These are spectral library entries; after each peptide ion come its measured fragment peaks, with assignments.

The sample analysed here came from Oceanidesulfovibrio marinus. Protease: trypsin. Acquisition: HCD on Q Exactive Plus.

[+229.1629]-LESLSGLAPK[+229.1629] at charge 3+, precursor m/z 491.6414
120.081: 57
122.707: 61
122.713: 61
122.832: 111
122.838: 104
157.133: 21
159.133: 21
169.097: 27
171.113: 26
173.149: 44
176.159: 82
186.153: 30
188.160: 61
220.842: 55
221.101: 45
221.112: 35
230.170: 999 <intact tag>
237.167: 487 <y2(2+)>
248.058: 39
272.685: 31 <y3(2+)>
279.134: 124
315.259: 213 <a1>
343.253: 385 <b1>
371.220: 112
376.275: 543 <y1>
399.731: 49
402.980: 32
420.992: 38
463.330: 30
472.295: 41 <b2>
472.328: 28
473.328: 861 <y2>
475.343: 50
488.179: 21
489.360: 111
493.328: 26
541.318: 50 <b3-H2O>
544.365: 90 <y3>
559.328: 124 <b3>
576.415: 25
591.336: 69
603.405: 25
604.408: 79
605.411: 110
622.419: 39
636.427: 104
637.431: 301
638.433: 439
640.429: 26
672.412: 68 <b4>
704.421: 45
750.516: 55
751.517: 184
759.442: 59 <b5>
798.456: 69 <b6-H2O>
805.532: 25
816.465: 445 <b6>
821.552: 113
822.465: 23
822.554: 531
823.555: 660
825.562: 542
901.554: 29 <a7>
929.549: 82 <b7>
Confidence: 0.99

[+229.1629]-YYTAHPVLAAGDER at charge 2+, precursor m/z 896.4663
110.072: 28 <immonium H>
173.149: 24
175.119: 262 <y1>
175.156: 22
176.159: 36
222.128: 39
224.110: 27
224.122: 25
224.235: 27
230.170: 417 <intact tag>
286.150: 28 <y2-H2O>
287.134: 22 <y2-NH3>
287.190: 47
304.161: 999 <y2>
365.238: 99 <a1>
376.275: 24
393.233: 225 <b1>
433.223: 24
473.327: 117
476.210: 33 <y4>
517.287: 31
528.300: 35 <a2>
531.284: 53 <b7(2+)>
547.247: 31 <y5>
556.296: 157 <b2>
587.826: 32 <b8(2+)>
616.331: 39
618.283: 59 <y6>
623.346: 39 <b9(2+)>
629.350: 28 <a3>
657.344: 165 <b3>
684.354: 33
700.384: 28 <a4>
710.375: 38 <b4-H2O>
728.381: 280 <b4>
731.368: 33 <y7>
779.393: 27
785.355: 26
818.417: 22
837.445: 120 <a5>
865.440: 371 <b5>
874.451: 37
887.471: 57
887.908: 60
887.955: 73 <p-NH3(2+)>
927.489: 450 <y9>
1007.482: 34
1013.443: 23
1061.566: 40 <b7>
1064.548: 159 <y10>
1135.586: 64 <y11>
1174.644: 39 <b8>
1176.507: 26
1236.634: 83 <y12>
1245.675: 26 <b9>
1319.517: 38
1399.699: 97 <y13>
1488.768: 190 <b12>
1562.728: 30
1563.751: 25
1633.756: 55
1634.752: 91
1636.809: 55
1638.768: 25
Confidence: 0.99

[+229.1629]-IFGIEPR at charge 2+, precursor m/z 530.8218
102.055: 17 <immonium E>
112.087: 30 <immonium R-NH3>
115.087: 19
120.081: 12 <immonium F>
140.082: 33
157.108: 12 <y1-H2O>
158.092: 34 <y1-NH3>
173.149: 11
175.119: 172 <y1>
183.149: 15
188.159: 11
211.144: 20
212.139: 21
220.634: 19
230.170: 188 <intact tag>
246.155: 28
254.161: 28 <y2-H2O>
255.145: 178 <y2-NH3>
272.171: 999 <y2>
315.259: 81 <a1>
343.253: 148 <b1>
366.176: 16
376.275: 36
377.237: 29
394.883: 33
442.277: 13
473.328: 18
474.277: 14
489.358: 23
490.322: 49 <b2>
498.816: 28
503.317: 13
522.316: 10
547.343: 103 <b3>
571.318: 21 <y5>
588.427: 11
632.432: 43 <a4>
660.427: 144 <b4>
718.388: 82 <y6>
761.475: 74 <a5>
788.467: 10
789.470: 352 <b5>
831.471: 22
902.508: 60
903.509: 63
904.511: 71
Confidence: 0.99

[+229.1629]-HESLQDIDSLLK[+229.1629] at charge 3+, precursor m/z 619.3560
101.071: 60 <immonium Q>
104.053: 42
110.071: 60 <immonium H>
120.081: 83
133.043: 32
136.076: 325
159.091: 49
173.128: 85 <internal SL-CO>
175.119: 57
201.123: 92 <internal SL>
203.066: 38 <internal DS>
220.450: 51
220.464: 37
227.103: 27
229.118: 54 <internal DI>
230.170: 230 <intact tag>
244.093: 57 <internal QD>
248.181: 142
263.105: 32
283.150: 38 <b3-H2O(2+)>
292.155: 66 <b3(2+)>
298.139: 32 <internal IDS-H2O>
316.150: 27 <internal IDS>
325.695: 28
334.700: 38
339.691: 39 <b4-H2O(2+)>
357.210: 32
367.228: 43 <b1>
375.271: 38
376.275: 804 <y1>
412.726: 112 <b5(2+)>
424.183: 45
442.192: 115
461.235: 45 <b6-H2O(2+)>
461.727: 66 <b6-NH3(2+)>
470.240: 786 <b6(2+)>
474.788: 54
488.357: 33
488.786: 55
489.359: 999 <y2>
496.271: 66 <b2>
512.785: 64
526.782: 60 <b7(2+)>
554.307: 50
556.366: 33
583.302: 102 <b3>
584.296: 133 <b8(2+)>
588.427: 110
597.974: 40
602.443: 99 <y3>
605.256: 63
610.818: 33
611.320: 35
611.820: 108
627.813: 36 <b9(2+)>
662.276: 88
689.475: 228 <y4>
696.387: 136 <b4>
786.493: 40 <y5-H2O>
804.502: 185 <y5>
824.449: 61 <b5>
890.384: 30
939.473: 154 <b6>
1005.416: 63
Confidence: 0.99

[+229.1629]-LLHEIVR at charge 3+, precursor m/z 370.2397
102.055: 51 <immonium E>
110.072: 999 <immonium H>
115.087: 15
116.071: 19
120.081: 90
142.097: 29
157.125: 63
158.092: 41 <y1-NH3>
175.119: 259 <y1>
185.165: 26 <internal IV-CO>
197.128: 18
213.159: 21 <internal IV>
215.139: 28 <internal EI-CO>
230.170: 122 <intact tag>
243.134: 35 <internal EI>
257.160: 81 <y2-NH3>
267.108: 16 <internal HE>
268.978: 58
274.187: 102 <y2>
275.207: 28
277.168: 13
283.204: 93
285.009: 329
297.202: 158 <b3(2+)>
299.061: 19
303.020: 44
303.694: 17
309.179: 24
315.259: 67 <a1>
327.190: 87 <y5(2+)>
329.238: 45
331.181: 16
334.568: 25
342.270: 18
343.254: 369 <b1>
347.725: 26
349.232: 19
349.568: 27
349.903: 192
355.069: 378
361.723: 94 <b4(2+)>
364.236: 55 <p-H2O(3+)>
367.228: 23
373.080: 22
376.275: 19
386.259: 17
387.271: 252 <y3>
401.286: 13
418.266: 15 <b5(2+)>
428.343: 58 <a2>
442.322: 74
455.335: 21
456.338: 603 <b2>
459.313: 17
487.307: 16
498.304: 44 <y4-H2O>
516.313: 386 <y4>
530.329: 23
565.401: 14 <a3>
589.390: 15
593.396: 48 <b3>
653.372: 33 <y5>
690.438: 21
722.438: 14 <b4>
Confidence: 0.99